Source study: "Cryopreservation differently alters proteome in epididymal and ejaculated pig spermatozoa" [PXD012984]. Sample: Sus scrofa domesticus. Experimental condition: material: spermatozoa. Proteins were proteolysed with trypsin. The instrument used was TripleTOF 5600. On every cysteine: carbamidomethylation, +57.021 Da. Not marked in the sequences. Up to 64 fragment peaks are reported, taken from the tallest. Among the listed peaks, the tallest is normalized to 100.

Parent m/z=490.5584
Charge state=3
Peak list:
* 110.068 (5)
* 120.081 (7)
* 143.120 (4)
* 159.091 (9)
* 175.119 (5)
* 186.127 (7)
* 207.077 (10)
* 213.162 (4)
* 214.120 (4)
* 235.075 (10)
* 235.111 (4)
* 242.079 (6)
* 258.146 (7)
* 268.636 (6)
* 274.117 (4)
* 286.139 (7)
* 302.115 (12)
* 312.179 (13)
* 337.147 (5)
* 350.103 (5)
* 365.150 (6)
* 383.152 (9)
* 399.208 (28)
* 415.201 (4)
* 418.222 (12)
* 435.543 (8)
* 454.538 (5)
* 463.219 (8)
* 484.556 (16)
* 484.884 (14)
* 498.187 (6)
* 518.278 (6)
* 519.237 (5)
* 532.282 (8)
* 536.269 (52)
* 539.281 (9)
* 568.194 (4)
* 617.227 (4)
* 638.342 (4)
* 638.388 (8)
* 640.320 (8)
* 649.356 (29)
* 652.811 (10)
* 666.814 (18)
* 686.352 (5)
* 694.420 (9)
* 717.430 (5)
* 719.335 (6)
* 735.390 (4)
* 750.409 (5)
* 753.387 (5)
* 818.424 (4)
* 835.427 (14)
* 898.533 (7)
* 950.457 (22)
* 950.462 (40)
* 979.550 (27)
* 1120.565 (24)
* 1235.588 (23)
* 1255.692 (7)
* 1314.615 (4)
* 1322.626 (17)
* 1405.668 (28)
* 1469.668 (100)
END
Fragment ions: y1 +R = 175.119 | y2 +H = 312.179 | y3 +S = 399.208 | y4 +H = 536.269 | y4++ = 268.636 | y5 +L = 649.356 | y6 +W = 835.427 | y6++ = 418.222 | y7 +D = 950.457 | y8++ +I = 532.282 | y9 +G = 1120.565 | y10 +D = 1235.588 | y11 +S = 1322.626 | b2 +M(+15.99)S = 235.075 | b3 +D = 350.103 | y4-NH3 = 519.237 | y11-H2O++ = 652.811 | b6-H2O = 617.227 | a2 = 207.077 | precursor-H2O+++ = 484.556 | precursor-NH3+++ = 484.884 | precursor = 1469.668 | int. DW-CO = 274.117 | int. DGI = 286.139 | int. DW = 302.115 | int. IDW = 415.201 | Imm-H = 110.068 | Imm-W = 159.091
Putative peptide: M(+15.99)SDGIDWLHSHR
Match probability: 99%
Close rivals: none
PTMs: oxidation on M1
Mass error: +1.1 ppm
Bonds covered: 11 of 11
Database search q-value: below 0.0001
Protein: A-kinase anchoring protein 4 (AKAP4, A0A286ZWH7)
Location: 16-27
Protein's organism: Sus scrofa
Residues whose order the peaks leave open: none